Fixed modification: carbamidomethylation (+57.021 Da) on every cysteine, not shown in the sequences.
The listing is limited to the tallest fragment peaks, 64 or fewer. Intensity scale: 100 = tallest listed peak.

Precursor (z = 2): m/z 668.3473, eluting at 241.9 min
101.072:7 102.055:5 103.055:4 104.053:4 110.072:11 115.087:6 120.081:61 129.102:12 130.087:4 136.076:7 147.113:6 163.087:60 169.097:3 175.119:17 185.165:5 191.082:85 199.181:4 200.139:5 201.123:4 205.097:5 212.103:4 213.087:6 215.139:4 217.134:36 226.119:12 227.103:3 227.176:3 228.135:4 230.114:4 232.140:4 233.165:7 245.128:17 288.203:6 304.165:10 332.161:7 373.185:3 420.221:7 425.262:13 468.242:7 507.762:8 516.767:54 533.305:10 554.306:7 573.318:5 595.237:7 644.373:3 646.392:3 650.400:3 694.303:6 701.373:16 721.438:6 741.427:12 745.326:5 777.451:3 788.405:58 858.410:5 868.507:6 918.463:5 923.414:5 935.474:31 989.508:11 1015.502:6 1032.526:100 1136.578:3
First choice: (+43.01)-FLPFSFEHIR, 99%
Calculated monoisotopic mass: 1334.6772 Da
Precursor mass error: +2.2 ppm
Source protein: V-type proton ATPase 116 kDa subunit a 1 (ATP6V0A1, Q93050)
Location: 822-831
Protein's organism: Homo sapiens
Neutral mass: 1334.680 Da
Peak assignments:
175.119 → y1
288.203 → y2
425.262 → y3
554.306 → y4
701.373 → y5
788.405 → y6
935.474 → y7
468.242 → y7(2+)
1032.526 → y8
516.767 → y8(2+)
191.082 → b1
304.165 → b2
1015.502 → y8-17
507.762 → y8-18(2+)
163.087 → a1
217.134 → int. PF-28
245.128 → int. PF
332.161 → int. PFS
745.326 → int. PFSFEH
102.055 → E immonium
110.072 → H immonium
120.081 → F immonium

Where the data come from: Species: Homo sapiens. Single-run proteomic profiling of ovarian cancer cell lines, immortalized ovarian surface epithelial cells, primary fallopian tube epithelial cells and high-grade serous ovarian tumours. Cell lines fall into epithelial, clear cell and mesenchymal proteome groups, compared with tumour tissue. Proteolysis: trypsin. Fragmentation: HCD.